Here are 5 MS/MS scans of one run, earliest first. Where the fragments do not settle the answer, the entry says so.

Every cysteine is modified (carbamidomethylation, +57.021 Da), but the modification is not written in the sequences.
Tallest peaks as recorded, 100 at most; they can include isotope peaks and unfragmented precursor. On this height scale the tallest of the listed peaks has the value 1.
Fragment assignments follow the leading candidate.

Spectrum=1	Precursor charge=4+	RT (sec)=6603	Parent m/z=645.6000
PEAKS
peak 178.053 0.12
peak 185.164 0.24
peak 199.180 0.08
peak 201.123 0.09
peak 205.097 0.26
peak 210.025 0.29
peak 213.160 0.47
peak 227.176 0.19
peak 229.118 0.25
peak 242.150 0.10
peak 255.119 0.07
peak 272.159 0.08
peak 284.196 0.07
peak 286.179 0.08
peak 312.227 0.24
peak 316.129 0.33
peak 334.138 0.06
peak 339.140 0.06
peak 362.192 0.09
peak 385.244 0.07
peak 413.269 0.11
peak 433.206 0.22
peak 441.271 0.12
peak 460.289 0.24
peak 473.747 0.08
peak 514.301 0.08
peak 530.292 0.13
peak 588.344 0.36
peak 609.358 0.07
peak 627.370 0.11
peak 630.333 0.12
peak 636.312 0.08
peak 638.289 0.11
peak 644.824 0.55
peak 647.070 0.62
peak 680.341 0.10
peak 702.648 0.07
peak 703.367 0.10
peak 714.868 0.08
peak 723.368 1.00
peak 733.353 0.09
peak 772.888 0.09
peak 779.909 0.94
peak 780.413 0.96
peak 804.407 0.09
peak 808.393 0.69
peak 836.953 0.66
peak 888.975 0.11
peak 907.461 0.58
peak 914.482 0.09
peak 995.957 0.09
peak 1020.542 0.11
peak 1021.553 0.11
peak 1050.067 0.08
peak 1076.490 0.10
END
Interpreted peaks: 460.289 -> y4, 588.344 -> y5, 703.367 -> y6, 804.407 -> y7, 630.333 -> y11(2+), 723.368 -> y12(2+), 779.909 -> y13(2+), 914.482 -> y16(2+), 1021.553 -> y18(2+), 1050.067 -> y19(2+), 638.289 -> b7, 808.393 -> b9, 907.461 -> b10, 1020.542 -> b11, 714.868 -> y12-NH3(2+), 733.353 -> b8-H2O, 185.164 -> int. VL-CO, 199.180 -> int. LL-CO, 213.160 -> int. VL, 227.176 -> int. LL, 272.159 -> int. GTI, 780.413 -> y13(2+) iso1
Interpretation: AAAEHGTIGVLLWRPAMTDQSVVR as its M+1 isotope
Probability: 99%
Mods: none; Stretches of unproven order: A1-H5, R14-M17, S21-R24

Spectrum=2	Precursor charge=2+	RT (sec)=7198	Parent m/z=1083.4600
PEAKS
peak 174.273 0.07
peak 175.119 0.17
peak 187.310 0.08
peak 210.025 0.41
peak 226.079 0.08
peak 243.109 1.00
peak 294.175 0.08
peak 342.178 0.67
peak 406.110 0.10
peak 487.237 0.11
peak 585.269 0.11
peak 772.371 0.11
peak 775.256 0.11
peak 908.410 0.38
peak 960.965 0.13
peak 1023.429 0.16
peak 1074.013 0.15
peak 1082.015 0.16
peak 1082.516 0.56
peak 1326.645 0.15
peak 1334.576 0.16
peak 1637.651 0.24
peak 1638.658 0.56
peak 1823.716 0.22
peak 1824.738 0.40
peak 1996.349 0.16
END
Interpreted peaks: 175.119 -> y1, 908.410 -> y8, 1023.429 -> y9, 1637.651 -> y14, 1823.716 -> y15, 243.109 -> b2, 342.178 -> b3, 585.269 -> b5, 226.079 -> b2-NH3, 1638.658 -> y14 iso1
Interpretation: NQVWGCSFYDSCGLNMAR as its M+1 isotope
Probability: 90%
Mods: only the fixed ones; Stretches of unproven order: N1-Q2, C6-Y9, S11-A17

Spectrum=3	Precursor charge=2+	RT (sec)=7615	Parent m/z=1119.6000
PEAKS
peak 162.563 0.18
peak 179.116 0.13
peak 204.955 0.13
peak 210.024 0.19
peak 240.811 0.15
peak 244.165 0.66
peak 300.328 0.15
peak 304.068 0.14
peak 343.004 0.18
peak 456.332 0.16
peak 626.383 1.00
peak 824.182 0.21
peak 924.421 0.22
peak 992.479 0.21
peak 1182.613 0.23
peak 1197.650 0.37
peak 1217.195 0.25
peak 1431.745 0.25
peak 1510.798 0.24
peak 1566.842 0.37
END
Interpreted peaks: 244.165 -> y2, 626.383 -> y6, 1197.650 -> y13, 1566.842 -> y17
Interpretation: LLESDLGPNTGGMGVVAPVSVPK as its M+1 isotope
Probability: 55%

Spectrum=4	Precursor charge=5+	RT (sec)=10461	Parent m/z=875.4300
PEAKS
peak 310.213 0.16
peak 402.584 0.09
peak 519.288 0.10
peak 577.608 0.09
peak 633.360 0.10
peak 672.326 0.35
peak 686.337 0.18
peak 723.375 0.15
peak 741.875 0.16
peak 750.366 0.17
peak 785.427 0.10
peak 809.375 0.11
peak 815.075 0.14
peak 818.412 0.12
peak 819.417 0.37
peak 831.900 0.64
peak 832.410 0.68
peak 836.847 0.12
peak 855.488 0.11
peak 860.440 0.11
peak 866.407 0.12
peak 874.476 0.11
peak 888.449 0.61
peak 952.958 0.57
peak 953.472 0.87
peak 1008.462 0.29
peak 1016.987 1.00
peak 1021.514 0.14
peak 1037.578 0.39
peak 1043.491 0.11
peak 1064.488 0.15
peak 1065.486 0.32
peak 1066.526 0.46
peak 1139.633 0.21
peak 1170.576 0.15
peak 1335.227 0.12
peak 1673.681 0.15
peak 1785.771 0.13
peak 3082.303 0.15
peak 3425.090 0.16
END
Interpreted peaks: 686.337 -> y11(2+), 750.366 -> y12(2+), 831.900 -> y13(2+), 888.449 -> y14(2+), 952.958 -> y15(2+), 1016.987 -> y16(2+), 1066.526 -> y17(2+), 1043.491 -> b10, 1064.488 -> b19(2+), 1170.576 -> b21(2+), 1008.462 -> y16-NH3(2+), 310.213 -> b3-H2O
Interpretation: ITIQPSCGDAFELHLSDNELVQELYQTLLDREATCHR as its M+1 isotope
Probability: 85%
Mods: only the fixed ones; Stretches of unproven order: I1-A10, F11-E19, T27-R37

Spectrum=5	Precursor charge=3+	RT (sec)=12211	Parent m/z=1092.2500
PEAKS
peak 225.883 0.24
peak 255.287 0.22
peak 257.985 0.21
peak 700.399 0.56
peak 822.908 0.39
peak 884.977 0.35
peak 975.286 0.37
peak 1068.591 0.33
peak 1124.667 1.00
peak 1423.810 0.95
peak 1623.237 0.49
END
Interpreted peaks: 700.399 -> y6, 1124.667 -> y10, 1423.810 -> y13
Interpretation: SVEFNVLVLSSGSWPTFPTTPITLPQQLSK as its M+1 isotope
Probability: 45%
Next best: SVEFN[Deamidated]VLVLSSGSWPTFPTTPITLPQQLSK (confidence 15%)
A deamidated peptide is hard to tell from a heavier isotope of the unmodified one.

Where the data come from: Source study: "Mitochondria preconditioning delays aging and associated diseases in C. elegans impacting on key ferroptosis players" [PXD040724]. The sample analysed here came from Caenorhabditis elegans. The study asks whether mild iron depletion, through frataxin silencing or the iron chelator bipyridine, protects C. elegans against hypoxia-, age- and proteotoxicity-induced neuromuscular decline, possibly by counteracting ferroptosis. Proteomics of worm lysates was used to examine the mechanism. Sample details: material: whole worms; extract: tryptic digest of worm lysate. The peptides result from digestion with trypsin. MS used: Q Exactive.